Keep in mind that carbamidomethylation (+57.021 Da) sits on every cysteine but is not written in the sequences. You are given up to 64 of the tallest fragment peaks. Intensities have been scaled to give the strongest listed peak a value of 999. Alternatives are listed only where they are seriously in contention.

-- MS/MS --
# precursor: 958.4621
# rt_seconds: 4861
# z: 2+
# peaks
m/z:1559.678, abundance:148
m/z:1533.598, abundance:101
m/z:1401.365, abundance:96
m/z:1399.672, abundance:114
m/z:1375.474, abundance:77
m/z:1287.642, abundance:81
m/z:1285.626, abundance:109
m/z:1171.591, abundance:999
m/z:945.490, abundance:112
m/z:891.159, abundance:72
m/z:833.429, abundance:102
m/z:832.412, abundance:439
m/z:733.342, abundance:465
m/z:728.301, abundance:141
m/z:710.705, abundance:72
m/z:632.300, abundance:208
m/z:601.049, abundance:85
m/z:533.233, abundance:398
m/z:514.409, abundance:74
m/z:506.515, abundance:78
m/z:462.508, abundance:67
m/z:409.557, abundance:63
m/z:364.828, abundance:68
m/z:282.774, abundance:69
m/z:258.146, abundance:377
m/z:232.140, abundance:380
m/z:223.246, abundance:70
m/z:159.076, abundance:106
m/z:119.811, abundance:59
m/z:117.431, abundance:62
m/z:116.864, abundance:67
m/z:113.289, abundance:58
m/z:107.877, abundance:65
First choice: TGVVCNNPEIVTVGEDGR
How sure: firm
Not ruled out: n/a
Molecular formula: C78H130N24O30S
Calculated monoisotopic mass: 1914.9105 Da
Error: -0.5 ppm
Matched intensity: 70%
Bonds covered: 11 of 17
Source protein: Nucleoporin Nup43 (NUP43, Q8NFH3)
Organism: Homo sapiens
Observed mass: 1914.910 Da
Stretches of unproven order: T1-G2, V4-C5, P8-E9, G14-D16, G17-R18
Fragment ions: y2 at 232.140 | y5 at 533.233 | y6 at 632.300 | y7 at 733.342 | y8 at 832.412 | y9 at 945.490 | y11 at 1171.591 | y12 at 1285.626 | y13 at 1399.672 | b2 at 159.076 | b3 at 258.146 | b7-NH3 at 728.301

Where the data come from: Taxonomy: Homo sapiens. Recorded for this sample: material: peripheral blood mononuclear cells; treatment: inflammatory stimulation plus dexamethasone; extract: nuclear proteins; method: Q Exactive LC-MS/MS. Fragmentation was done with HCD.